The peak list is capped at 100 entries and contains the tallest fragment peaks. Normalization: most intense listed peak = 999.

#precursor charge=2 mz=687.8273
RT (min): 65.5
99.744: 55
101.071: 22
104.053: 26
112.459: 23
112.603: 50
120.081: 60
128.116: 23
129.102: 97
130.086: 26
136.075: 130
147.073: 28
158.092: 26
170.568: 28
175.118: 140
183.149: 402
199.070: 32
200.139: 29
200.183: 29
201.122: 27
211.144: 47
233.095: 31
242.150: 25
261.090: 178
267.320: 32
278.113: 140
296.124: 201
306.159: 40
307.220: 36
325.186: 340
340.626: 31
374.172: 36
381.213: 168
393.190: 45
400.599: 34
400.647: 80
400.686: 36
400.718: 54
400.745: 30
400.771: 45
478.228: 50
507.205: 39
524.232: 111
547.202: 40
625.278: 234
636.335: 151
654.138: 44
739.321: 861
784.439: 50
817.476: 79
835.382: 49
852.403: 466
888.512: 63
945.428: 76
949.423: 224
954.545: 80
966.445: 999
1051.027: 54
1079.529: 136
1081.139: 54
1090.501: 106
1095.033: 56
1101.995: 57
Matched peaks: 175.118 = y1 +R, 306.159 = y2 +M, 393.190 = y3 +S, 524.232 = y4 +M, 625.278 = y5 +T, 739.321 = y6 +N, 852.403 = y7 +L, 966.445 = y8 +N, 1079.529 = y9 +I, 199.070 = b2 +[Gln->pyro-Glu]-QS, 296.124 = b3 +P, 636.335 = b6 +INL, 158.092 = y1-17, 507.205 = y4-17, 835.382 = y7-17, 949.423 = y8-17, 278.113 = b3-18, 183.149 = internal PI-28, 211.144 = internal PI, 233.095 = internal TM, 325.186 = internal PIN, 101.071 = imm(Q), 104.053 = imm(M)
Likeliest peptide: [Gln->pyro-Glu]-QSPINLNTMSMR (very high)
Explained intensity: 68%
Bond coverage: 10 of 11
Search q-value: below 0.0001
Source protein: carbonic anhydrase (G4VP62)
Location: 26-37
Taxon: Schistosoma mansoni
Observed mass: 1373.640 Da

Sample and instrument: Taxonomy: Schistosoma mansoni. Conditions of this sample: material: esophageal fragment of adult worm; time: adult, 45 days after mouse infection. The digesting enzyme was trypsin. Run on Q Exactive HF.